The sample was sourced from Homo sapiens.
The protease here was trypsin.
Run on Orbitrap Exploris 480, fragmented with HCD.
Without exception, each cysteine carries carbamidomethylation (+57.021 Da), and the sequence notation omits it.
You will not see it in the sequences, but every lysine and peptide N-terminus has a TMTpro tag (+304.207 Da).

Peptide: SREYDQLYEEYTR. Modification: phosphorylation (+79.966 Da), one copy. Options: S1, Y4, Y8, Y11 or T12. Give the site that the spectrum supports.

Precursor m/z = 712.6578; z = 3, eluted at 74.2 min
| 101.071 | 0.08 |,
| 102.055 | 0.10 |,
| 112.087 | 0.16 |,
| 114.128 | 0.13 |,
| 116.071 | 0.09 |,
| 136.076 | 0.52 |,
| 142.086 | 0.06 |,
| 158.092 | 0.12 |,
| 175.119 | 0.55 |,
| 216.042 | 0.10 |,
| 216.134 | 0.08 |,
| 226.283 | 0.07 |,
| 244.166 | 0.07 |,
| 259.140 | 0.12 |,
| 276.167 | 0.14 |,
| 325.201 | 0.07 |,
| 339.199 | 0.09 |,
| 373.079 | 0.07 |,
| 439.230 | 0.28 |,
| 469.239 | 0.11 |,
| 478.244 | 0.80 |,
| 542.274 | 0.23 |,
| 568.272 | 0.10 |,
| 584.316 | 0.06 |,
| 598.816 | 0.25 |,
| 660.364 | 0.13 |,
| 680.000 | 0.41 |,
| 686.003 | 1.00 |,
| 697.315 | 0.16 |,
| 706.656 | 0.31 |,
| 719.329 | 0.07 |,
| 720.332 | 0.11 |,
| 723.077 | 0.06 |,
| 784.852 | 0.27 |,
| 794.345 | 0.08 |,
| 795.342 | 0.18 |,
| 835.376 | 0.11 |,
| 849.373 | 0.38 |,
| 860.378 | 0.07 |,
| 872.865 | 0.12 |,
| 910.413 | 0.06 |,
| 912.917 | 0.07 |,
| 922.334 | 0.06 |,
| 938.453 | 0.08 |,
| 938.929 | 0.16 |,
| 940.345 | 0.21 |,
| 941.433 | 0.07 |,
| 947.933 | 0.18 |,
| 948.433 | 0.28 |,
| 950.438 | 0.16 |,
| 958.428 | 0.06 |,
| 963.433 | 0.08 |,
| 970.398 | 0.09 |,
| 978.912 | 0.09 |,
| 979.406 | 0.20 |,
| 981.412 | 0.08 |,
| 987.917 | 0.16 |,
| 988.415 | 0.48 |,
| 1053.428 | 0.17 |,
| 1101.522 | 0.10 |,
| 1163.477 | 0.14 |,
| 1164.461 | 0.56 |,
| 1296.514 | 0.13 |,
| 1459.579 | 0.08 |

Y8 bears the modification, and the peptide is SREYDQLY[Phospho]EEYTR. Fits Y8, not Y11: y3 at 439.230, b9^2+ at 784.852 and b10^2+ at 849.373. The ions b5^2+ at 478.244, b6^2+ at 542.274 and b7^2+ at 598.816 fit Y8 and not Y4. Putting the modification on Y8 matches y3 at 439.230, b9^2+ at 784.852 and b10^2+ at 849.373; putting it on T12 does not.

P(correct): 0.99
Fragment assignments: Q immonium at 101.071; E immonium at 102.055; R-17 immonium at 112.087; Y immonium at 136.076; y1-17 at 158.092; y1 at 175.119; Y(ph) immonium at 216.042; y2-17 at 259.140; y2 at 276.167; b3^2+ at 339.199; int Y[Phospho]E at 373.079; y3 at 439.230; b5-18^2+ at 469.239; b5^2+ at 478.244; b6^2+ at 542.274; y4 at 568.272; b7^2+ at 598.816; b3-17 at 660.364; p-98^3+ at 680.000; y5 at 697.315; p-18^3+ at 706.656; b8^2+ at 720.332; b9^2+ at 784.852; b10^2+ at 849.373; y12^2+ at 872.865; y6-18 at 922.334; b5-17 at 938.453; y6 at 940.345; y7 at 1053.428; y8-18 at 1163.477; y8-17 at 1164.461; y9 at 1296.514; y10 at 1459.579